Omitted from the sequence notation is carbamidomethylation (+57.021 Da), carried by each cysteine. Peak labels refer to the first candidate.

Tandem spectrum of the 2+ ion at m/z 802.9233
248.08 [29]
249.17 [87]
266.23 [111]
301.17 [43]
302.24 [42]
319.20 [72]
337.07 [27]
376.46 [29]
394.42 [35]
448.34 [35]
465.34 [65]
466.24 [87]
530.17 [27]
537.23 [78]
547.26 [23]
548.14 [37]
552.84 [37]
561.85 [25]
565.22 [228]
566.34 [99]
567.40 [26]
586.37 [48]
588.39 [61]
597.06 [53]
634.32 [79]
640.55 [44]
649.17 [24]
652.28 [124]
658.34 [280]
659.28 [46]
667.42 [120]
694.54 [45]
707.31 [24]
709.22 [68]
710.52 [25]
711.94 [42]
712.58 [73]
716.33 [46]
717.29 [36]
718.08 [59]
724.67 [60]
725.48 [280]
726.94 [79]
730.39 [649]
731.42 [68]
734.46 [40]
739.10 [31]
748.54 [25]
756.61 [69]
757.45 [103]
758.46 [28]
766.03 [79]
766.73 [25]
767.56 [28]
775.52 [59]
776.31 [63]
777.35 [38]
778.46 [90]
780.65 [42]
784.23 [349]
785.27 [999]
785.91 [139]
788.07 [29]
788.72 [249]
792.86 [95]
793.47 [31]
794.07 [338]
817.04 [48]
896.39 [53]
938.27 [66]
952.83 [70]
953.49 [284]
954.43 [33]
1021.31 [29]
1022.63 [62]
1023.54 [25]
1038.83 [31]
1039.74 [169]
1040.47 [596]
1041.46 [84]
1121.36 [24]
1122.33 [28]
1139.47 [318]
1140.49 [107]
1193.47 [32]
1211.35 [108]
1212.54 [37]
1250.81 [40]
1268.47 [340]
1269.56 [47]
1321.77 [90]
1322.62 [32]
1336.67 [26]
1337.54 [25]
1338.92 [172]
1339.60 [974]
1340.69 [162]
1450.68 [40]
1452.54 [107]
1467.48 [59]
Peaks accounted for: 1339.60 (y13 or b13), 1040.47 (y10), 1268.47 (y12), 794.07 (p-18(2+)), 1139.47 (y11), 953.49 (y9), 725.48 (y14-18(2+)), 565.22 (b5), 652.28 (b6), 667.42 (y6), 266.23 (y2 or b2), 1211.35 (b12), 1452.54 (b14), 778.46 (y7-17), 1321.77 (y13-18 or b13-18), 466.24 (b4), 249.17 (b2-17 or y2-17), 1041.46 (y10 M+1), 634.32 (b6-18), 537.23 (a5), 319.20 (b3-18), 709.22 (b7), 938.27 (b9), 465.34 (y4), 896.39 (y8), 1269.56 (y12 M+1), 1450.68 (y14-17), 1212.54 (b12 M+1), 548.14 (b5-17), 394.42 (y3), 954.43 (y9 M+1), 1193.47 (b12-18), 337.07 (b3), 547.26 (b5-18)
Leading candidate: HQAEVSGTQTTAQLK(+6) (high, 99%)
Matched intensity: 47% | Bond coverage: 9 of 14 | Species: Mus musculus | Residues whose order the peaks leave open: H1-A3, T8-Q9, Q13-L14

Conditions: The biological material was derived from Mus musculus. Conditions of this sample: strain: TtT/GF; material: cultured cells; silac mix: vehicle (light) and SB431542 TGFβ receptor I inhibitor (heavy); fraction: fraction 12. Digest: trypsin. Data were collected on LTQ Orbitrap. The fragment scans are low resolution (about ±0.5 m/z).